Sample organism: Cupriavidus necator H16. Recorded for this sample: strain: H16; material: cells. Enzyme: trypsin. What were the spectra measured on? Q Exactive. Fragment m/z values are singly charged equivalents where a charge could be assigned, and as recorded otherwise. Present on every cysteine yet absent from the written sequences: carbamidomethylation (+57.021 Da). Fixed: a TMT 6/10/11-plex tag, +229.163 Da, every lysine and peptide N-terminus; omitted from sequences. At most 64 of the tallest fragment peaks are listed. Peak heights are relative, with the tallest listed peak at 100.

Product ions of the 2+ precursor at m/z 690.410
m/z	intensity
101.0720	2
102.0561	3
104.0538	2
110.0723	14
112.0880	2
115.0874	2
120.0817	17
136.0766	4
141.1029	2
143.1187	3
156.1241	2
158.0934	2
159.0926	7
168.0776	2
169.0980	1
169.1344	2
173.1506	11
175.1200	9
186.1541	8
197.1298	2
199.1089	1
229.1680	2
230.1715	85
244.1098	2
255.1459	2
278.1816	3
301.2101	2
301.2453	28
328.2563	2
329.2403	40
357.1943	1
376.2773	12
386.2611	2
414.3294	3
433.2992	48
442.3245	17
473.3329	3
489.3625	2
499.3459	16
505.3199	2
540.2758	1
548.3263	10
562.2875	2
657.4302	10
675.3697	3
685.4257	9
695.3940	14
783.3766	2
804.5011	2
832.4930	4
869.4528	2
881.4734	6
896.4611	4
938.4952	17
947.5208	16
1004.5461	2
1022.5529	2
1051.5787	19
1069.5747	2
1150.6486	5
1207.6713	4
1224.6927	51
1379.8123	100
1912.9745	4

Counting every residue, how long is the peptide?
Length: 8 residues.

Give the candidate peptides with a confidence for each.
VLGWFDGK
Estimated probability: 0.99
Not ruled out: none

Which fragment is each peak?
376.28 is y1, 433.30 is y2, 548.33 is y3, 695.39 is y4, 881.47 is y5, 938.50 is y6, 1051.58 is y7, 329.24 is b1, 442.32 is b2, 499.35 is b3, 685.43 is b4, 832.49 is b5, 947.52 is b6, 1004.55 is b7, 301.25 is a1, 414.33 is a2, 657.43 is a4, 804.50 is a5, 1379.81 is prec, 244.11 is internal-GW, 357.19 is internal-LGW, 120.08 is immonium F, 159.09 is immonium W, 230.17 is cleaved tag

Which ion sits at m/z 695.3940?
The signal at m/z 695.3940 is annotated y4: the last 4 residues (FDGK), charge 1+.

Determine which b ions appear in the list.
b1, b2, b3, b4, b5, b6 and b7.